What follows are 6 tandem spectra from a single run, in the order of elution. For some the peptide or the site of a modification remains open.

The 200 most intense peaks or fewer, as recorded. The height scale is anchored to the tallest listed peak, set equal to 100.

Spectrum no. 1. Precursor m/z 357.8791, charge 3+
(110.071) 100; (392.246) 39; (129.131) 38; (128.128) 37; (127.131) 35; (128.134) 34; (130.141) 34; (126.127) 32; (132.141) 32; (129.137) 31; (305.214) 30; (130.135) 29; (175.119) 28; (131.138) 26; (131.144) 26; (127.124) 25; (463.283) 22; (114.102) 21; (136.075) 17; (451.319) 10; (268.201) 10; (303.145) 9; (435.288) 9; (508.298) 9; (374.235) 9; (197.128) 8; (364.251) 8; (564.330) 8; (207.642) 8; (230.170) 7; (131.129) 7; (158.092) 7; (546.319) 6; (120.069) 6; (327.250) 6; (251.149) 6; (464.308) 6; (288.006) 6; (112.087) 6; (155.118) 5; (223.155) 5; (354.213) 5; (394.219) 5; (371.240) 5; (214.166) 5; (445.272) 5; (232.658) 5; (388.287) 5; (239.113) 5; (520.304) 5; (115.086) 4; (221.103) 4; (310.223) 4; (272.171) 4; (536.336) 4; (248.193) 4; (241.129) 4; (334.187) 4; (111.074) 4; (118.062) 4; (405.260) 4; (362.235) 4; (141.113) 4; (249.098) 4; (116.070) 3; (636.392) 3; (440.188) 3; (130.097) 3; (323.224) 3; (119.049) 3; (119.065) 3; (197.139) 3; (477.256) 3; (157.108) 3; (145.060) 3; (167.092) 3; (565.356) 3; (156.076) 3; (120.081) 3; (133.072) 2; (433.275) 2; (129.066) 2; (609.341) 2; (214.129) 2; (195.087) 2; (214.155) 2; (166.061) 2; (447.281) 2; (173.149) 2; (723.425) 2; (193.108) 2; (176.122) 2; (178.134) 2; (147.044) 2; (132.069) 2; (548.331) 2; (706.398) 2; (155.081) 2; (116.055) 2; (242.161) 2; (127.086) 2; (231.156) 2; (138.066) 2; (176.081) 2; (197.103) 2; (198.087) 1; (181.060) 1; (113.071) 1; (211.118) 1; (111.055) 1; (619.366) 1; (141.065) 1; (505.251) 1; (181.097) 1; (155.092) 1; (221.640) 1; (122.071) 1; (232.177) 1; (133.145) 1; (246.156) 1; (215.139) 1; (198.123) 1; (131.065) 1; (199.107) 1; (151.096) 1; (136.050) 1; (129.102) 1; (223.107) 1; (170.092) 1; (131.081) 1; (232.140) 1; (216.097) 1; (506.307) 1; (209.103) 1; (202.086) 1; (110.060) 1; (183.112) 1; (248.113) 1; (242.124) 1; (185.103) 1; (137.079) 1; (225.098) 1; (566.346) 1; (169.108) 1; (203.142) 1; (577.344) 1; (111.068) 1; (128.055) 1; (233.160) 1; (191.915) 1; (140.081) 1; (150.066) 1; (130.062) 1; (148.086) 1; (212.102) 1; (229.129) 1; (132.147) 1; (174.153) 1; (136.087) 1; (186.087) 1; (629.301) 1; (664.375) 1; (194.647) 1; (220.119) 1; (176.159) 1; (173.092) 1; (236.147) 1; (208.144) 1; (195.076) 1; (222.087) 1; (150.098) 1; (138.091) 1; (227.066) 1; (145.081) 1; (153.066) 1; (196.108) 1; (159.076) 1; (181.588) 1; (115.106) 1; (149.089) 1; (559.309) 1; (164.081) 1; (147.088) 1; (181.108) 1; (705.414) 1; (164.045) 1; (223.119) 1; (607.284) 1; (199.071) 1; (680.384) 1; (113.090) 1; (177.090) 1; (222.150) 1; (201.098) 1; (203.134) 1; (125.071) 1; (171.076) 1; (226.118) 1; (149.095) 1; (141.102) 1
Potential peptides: no reliable match
Observed mass: 1070.615 Da

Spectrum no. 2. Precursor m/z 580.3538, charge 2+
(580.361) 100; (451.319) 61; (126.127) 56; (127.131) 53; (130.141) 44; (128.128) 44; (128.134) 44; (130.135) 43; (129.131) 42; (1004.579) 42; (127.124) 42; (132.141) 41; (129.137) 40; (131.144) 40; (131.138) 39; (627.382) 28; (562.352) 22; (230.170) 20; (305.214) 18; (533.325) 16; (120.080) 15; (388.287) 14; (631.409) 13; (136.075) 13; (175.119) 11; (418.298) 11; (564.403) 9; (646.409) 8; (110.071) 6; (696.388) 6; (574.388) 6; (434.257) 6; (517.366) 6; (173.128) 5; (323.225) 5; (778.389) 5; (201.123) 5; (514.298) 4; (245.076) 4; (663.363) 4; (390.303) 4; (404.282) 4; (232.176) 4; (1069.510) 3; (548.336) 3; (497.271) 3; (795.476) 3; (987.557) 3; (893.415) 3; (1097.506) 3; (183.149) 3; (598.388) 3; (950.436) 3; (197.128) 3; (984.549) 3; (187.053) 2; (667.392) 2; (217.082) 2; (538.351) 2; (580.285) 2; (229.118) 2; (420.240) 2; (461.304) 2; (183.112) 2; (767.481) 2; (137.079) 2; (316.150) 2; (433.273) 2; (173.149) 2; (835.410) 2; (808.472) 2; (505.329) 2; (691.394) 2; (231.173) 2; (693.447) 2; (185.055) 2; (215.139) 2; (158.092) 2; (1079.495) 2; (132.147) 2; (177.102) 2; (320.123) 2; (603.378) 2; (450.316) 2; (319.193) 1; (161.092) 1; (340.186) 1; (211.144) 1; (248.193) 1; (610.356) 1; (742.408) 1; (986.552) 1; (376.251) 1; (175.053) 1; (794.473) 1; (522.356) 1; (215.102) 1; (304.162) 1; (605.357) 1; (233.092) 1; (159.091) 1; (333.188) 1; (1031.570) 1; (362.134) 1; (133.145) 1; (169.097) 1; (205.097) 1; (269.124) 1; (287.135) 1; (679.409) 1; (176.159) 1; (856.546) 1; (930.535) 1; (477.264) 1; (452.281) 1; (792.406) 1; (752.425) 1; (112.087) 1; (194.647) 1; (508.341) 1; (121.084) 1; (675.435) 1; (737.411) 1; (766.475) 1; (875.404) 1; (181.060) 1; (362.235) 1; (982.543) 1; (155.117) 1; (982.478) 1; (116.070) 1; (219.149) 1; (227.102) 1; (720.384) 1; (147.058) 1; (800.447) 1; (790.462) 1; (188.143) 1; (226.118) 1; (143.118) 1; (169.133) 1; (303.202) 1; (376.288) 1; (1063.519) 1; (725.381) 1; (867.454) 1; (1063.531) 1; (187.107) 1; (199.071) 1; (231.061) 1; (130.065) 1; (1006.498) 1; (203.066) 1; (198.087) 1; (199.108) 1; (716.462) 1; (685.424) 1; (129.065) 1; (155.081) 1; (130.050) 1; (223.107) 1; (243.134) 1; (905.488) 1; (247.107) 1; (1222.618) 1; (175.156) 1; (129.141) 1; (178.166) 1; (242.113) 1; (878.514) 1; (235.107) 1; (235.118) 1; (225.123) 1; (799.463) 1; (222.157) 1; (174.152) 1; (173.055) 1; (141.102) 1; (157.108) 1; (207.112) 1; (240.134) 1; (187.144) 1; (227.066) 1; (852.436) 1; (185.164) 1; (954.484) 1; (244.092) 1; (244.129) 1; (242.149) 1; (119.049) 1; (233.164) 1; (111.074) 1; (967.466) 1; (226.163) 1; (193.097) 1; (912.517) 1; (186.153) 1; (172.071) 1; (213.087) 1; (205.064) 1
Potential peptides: {"(tmtpro)-LDLPIER": 0.20, "(tmtpro)-IDIPLER": 0.15}
Observed mass: 1158.693 Da
Peak labels, assuming the first:
112.087 → immonium R-17
126.127 → reporter
127.124 → reporter
127.131 → reporter
128.128 → reporter
128.134 → reporter
129.131 → reporter
129.137 → reporter
129.141 → reporter
130.135 → reporter
130.141 → reporter
131.138 → reporter
131.144 → reporter
132.141 → reporter
132.147 → reporter
133.145 → reporter
157.108 → y1-18
158.092 → y1-17
175.119 → y1
287.135 → y2-17
304.162 → y2
305.214 → cleaved tag
390.303 → a1
418.298 → b1
497.271 → y4-17
505.329 → a2
514.298 → y4
533.325 → b2
610.356 → y5-17
627.382 → y5
646.409 → b3
725.381 → y6-17
742.408 → y6
856.546 → b5

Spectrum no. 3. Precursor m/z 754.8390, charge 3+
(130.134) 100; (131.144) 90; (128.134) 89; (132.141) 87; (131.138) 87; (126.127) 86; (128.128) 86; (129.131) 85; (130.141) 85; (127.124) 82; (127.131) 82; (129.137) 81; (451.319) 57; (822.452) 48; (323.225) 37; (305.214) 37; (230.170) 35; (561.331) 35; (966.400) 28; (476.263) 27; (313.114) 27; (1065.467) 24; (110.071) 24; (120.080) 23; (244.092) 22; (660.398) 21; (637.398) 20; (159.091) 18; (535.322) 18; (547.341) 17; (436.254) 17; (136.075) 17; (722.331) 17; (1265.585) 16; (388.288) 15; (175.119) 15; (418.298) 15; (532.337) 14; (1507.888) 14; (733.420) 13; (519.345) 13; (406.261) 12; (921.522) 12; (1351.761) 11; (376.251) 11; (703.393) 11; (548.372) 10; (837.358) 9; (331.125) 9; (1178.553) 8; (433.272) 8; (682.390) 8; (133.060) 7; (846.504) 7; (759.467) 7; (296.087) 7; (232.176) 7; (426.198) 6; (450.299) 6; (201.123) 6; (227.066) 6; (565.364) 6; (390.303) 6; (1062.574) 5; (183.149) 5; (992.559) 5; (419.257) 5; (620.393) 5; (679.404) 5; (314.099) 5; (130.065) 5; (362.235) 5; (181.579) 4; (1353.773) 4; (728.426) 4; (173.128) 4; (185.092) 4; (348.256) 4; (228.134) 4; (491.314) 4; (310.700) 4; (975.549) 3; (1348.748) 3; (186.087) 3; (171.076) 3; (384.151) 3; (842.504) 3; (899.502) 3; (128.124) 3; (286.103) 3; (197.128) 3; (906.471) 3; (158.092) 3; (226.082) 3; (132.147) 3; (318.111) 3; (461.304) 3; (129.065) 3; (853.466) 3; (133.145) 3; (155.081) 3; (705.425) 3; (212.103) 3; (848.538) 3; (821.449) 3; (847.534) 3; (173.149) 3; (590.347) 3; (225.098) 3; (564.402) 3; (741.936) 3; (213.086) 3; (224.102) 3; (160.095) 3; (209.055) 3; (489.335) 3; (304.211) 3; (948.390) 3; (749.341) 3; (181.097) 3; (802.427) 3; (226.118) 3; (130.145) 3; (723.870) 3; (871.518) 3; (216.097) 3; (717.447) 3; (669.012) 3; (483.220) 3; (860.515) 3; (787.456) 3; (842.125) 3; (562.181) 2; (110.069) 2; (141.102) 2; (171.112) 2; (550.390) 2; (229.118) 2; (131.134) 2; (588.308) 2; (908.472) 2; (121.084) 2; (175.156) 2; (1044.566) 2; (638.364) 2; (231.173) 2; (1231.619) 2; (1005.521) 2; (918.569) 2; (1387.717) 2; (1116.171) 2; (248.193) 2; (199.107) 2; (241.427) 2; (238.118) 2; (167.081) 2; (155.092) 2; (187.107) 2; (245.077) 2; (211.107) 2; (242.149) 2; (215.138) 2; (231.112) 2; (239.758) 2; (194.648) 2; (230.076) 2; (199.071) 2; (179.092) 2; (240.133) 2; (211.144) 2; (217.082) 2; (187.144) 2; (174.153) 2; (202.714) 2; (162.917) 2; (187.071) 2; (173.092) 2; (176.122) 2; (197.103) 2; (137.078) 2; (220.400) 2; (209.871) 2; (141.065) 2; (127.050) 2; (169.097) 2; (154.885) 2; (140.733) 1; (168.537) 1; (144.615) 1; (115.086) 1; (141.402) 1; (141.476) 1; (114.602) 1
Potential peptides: unknown
Observed mass: 2261.495 Da

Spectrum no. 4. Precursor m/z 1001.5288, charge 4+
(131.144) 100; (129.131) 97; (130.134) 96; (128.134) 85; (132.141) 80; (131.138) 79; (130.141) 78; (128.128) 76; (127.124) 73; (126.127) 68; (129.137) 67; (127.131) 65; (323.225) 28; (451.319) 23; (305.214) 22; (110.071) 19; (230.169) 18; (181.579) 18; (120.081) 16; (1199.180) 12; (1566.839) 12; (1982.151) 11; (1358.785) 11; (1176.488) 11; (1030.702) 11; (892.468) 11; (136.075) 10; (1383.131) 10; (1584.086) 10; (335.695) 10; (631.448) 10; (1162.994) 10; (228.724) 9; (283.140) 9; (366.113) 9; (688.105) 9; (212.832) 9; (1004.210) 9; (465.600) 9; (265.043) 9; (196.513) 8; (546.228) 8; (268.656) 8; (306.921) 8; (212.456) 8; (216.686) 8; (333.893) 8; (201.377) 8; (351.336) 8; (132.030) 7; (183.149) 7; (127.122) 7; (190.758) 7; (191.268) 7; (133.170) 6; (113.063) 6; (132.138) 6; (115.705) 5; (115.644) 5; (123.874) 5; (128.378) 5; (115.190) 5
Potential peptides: unidentified
Observed mass: 4002.086 Da

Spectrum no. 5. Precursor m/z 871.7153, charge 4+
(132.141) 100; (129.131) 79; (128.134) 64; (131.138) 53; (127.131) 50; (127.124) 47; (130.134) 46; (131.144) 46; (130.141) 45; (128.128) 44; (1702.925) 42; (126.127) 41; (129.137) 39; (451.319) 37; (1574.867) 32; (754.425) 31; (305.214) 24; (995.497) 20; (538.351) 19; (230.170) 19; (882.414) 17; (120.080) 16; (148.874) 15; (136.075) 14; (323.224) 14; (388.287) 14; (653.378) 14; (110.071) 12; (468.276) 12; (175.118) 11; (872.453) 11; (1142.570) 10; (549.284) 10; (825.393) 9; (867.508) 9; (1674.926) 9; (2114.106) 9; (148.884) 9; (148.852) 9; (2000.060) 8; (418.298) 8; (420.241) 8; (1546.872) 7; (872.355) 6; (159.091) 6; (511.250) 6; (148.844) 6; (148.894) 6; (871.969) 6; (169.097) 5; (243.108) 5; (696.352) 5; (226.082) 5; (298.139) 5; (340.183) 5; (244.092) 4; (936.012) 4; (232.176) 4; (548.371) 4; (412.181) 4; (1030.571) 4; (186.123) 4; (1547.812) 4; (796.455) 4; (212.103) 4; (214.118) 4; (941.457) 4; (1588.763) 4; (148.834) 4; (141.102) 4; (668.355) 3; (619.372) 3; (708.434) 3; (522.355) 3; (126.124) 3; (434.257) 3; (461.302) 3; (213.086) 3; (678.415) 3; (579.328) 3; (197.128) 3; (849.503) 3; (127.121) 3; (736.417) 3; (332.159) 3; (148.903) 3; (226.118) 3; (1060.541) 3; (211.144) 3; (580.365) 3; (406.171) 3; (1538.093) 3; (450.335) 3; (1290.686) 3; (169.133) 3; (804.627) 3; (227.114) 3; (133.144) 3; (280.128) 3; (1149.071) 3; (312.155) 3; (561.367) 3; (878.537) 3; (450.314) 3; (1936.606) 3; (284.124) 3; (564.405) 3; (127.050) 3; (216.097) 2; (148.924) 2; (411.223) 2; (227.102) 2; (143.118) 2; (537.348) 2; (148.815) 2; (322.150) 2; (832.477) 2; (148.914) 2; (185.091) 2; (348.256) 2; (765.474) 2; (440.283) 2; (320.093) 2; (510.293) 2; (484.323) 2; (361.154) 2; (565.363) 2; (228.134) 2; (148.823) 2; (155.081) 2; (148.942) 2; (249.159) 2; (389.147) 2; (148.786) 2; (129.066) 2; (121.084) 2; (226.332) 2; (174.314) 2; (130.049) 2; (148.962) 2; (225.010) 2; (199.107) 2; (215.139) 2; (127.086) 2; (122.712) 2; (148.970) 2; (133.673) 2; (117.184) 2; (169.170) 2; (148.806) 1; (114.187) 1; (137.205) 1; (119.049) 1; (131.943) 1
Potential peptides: unidentified
Observed mass: 3482.832 Da

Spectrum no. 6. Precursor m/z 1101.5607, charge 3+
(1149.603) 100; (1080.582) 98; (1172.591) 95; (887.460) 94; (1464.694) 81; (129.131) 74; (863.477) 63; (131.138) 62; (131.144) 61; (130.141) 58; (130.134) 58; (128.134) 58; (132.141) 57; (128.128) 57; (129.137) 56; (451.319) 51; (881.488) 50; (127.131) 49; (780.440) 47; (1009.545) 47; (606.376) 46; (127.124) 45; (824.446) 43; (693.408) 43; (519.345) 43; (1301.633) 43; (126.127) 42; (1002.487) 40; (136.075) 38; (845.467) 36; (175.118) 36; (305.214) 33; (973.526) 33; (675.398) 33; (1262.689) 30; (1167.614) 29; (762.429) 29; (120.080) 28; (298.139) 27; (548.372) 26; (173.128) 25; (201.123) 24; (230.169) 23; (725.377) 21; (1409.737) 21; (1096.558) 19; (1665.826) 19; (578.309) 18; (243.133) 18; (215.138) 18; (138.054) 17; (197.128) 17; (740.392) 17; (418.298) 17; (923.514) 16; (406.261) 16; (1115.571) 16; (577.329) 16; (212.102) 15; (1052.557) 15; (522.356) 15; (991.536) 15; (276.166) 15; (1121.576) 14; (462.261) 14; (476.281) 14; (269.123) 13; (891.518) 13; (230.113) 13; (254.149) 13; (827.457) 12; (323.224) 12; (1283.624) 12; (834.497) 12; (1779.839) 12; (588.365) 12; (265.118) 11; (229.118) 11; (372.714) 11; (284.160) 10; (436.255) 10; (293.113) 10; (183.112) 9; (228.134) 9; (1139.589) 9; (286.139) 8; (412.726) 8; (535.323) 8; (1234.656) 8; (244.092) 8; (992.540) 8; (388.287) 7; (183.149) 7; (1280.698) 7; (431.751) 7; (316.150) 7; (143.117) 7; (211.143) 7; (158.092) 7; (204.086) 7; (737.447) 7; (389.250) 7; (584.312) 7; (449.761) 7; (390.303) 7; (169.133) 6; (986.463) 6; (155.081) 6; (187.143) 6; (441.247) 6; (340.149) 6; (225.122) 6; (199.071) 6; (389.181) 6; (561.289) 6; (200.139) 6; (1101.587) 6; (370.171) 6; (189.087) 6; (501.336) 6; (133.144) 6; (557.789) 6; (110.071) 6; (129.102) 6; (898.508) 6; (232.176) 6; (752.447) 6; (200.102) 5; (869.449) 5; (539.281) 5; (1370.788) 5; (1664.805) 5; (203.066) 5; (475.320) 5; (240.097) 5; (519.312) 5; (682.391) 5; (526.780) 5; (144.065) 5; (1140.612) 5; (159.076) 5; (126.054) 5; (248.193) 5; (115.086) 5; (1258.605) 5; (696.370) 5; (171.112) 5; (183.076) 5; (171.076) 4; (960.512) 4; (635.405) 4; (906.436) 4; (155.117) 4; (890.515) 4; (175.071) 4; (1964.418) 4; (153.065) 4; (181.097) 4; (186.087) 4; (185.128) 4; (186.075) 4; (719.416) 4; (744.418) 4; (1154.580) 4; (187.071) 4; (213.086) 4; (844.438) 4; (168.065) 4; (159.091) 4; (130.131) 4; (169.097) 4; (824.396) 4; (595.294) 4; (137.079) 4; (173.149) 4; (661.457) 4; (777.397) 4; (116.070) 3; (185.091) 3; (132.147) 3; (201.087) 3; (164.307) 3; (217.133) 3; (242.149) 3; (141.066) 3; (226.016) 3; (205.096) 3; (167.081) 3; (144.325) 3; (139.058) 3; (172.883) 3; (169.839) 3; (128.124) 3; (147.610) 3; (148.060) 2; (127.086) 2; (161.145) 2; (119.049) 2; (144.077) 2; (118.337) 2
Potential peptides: unidentified
Observed mass: 3301.660 Da
Seems to contain ions of: (tmtpro)-TLSSSTQASIEIDSLYEGIDFYTSITR (3+), giving y1 175.118, y2 276.166, y3 389.250, y4 476.281, b2 519.345, y5 577.329, b3 606.376, b4 693.408, y6 740.392, b5 780.440, b6 881.488, y7 887.460, y8 1002.487, b7 1009.545, b8 1080.582, y9 1115.571, b9 1167.614, y10 1172.591, b10 1280.698, y11 1301.633, b11 1409.737, y12 1464.694, y15 1779.839

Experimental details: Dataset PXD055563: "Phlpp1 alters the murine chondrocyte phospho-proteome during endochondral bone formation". The sample is from Mus musculus. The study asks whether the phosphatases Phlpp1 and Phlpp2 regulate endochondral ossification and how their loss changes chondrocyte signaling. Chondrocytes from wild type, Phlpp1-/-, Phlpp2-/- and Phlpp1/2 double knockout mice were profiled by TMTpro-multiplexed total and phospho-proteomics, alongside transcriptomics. The sample: material: chondrocytes; extract: total protein (unenriched); fraction: 03. The digest was prepared with trypsin. Instrument of acquisition: Orbitrap Fusion Lumos.